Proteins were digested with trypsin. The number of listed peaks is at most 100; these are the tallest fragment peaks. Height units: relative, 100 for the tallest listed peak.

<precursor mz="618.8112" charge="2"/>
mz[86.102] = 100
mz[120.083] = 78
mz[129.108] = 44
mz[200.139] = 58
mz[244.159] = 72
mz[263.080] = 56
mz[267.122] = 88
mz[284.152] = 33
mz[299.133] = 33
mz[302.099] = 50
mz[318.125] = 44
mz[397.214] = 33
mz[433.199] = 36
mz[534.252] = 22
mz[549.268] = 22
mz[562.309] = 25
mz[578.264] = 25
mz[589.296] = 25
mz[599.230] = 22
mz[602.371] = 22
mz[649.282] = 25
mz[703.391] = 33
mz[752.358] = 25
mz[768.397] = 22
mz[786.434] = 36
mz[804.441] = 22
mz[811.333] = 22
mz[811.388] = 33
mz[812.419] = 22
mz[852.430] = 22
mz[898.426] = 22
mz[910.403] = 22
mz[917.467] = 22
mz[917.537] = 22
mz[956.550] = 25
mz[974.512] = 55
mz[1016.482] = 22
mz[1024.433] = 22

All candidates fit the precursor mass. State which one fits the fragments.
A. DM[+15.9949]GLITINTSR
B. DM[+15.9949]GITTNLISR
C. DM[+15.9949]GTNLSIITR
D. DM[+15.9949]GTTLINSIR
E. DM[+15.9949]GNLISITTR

Best fit: B

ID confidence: 99%
Ions assigned: 263.080 = b2, 602.371 = y5, 703.391 = y6, 786.434 = y7-18, 804.441 = y7, 917.537 = y8, 956.550 = y9-18